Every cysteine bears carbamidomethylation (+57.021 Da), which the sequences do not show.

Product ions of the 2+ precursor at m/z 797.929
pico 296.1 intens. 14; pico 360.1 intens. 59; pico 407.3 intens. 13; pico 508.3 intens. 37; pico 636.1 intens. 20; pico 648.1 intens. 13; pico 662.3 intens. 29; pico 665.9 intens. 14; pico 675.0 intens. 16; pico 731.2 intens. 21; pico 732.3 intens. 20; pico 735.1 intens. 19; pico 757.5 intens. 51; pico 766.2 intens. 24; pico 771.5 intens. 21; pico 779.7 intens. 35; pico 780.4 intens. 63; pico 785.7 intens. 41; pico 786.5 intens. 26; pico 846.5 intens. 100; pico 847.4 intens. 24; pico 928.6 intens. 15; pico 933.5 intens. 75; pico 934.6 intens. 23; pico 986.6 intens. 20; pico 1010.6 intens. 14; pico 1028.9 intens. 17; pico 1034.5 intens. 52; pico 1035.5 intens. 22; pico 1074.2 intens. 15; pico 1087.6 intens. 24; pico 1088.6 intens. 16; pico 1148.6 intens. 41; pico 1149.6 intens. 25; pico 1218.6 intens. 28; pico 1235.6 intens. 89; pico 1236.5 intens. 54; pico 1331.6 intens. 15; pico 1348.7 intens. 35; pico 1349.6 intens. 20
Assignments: 407.3 -> y3+ +FLK, 508.3 -> y4+ +T, 846.5 -> y7+ +PQI, 933.5 -> y8+ +S, 1034.5 -> y9+ +T, 1148.6 -> y10+ +N, 1235.6 -> y11+ +S, 1348.7 -> y12+ +L, 675.0 -> y12++, 360.1 -> b3+ +M[+15.9949]VL, 662.3 -> b6+ +SNT, 1087.6 -> b10+, 1218.6 -> y11-NH3+, 1331.6 -> y12-NH3+, 665.9 -> y12-H2O++, 731.2 -> b7-H2O+, 847.4 -> y7+ iso1, 934.6 -> y8+ iso1, 1035.5 -> y9+ iso1, 1088.6 -> b10+ iso1, 1149.6 -> y10+ iso1, 1236.5 -> y11+ iso1, 1349.6 -> y12+ iso1
Possible sequences:
1. M[+15.9949]VLSNTSPQITFLK (0.99)
Modifications: oxidation on M1
Matched intensity: 66%
Cleavages seen: 8 of 13
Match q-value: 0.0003
Source protein: Pyridine nucleotide-disulfide oxidoreductase domain-containing protein 2 (PYROXD2, Q8N2H3)
Protein positions: 337-350
Taxon: Homo sapiens
Observed mass: 1593.843 Da

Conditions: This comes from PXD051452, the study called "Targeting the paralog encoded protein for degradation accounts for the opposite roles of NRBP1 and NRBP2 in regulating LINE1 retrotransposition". Organism of origin: Homo sapiens. The study asks how the paralogous pseudokinases NRBP1 and NRBP2 regulate LINE1 retrotransposition. Endogenous NRBP1/2 was immunoprecipitated from MCF-7 cells with an antibody recognising both proteins and compared with a normal rabbit IgG control, in three replicates, to define the interactome. The sample: strain: MCF-7; material: cells; extract: immunoprecipitate, in-gel trypsin digest. Cleavage enzyme: trypsin. Fragments were measured at unit resolution, so match them within 0.5 m/z.